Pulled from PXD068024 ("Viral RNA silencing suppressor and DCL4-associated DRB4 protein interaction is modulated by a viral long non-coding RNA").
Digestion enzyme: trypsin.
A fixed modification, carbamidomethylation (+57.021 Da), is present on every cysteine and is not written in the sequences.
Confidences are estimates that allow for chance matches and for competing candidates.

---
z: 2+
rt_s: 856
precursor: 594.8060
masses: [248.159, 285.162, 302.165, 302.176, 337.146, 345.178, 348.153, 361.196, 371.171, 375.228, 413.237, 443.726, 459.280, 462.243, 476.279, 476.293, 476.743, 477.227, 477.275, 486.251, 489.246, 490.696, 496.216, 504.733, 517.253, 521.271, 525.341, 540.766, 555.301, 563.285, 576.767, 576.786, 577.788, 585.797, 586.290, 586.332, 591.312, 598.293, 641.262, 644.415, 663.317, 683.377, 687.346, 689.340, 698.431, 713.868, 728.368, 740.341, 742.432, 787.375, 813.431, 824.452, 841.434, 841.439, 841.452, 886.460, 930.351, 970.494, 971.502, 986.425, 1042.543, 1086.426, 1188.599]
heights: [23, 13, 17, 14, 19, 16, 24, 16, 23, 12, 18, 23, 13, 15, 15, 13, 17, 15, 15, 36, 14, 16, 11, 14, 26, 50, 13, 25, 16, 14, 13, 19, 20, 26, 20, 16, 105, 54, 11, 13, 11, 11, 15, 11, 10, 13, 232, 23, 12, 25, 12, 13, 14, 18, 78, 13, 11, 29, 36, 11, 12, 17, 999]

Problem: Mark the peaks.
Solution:
375.23 → y3
476.28 → y4
591.31 → y5
728.37 → y6
841.45 → y7
970.49 → y8
521.27 → y9^2+
348.15 → b3
598.29 → b5
476.74 → y8-H2O^2+
585.80 → p-H2O^2+
586.29 → p-NH3^2+
1188.60 → p
971.50 → y8 M+1

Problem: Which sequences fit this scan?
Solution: {"FAELHDTSLR": "99%"}

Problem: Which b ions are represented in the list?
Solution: b3 and b5.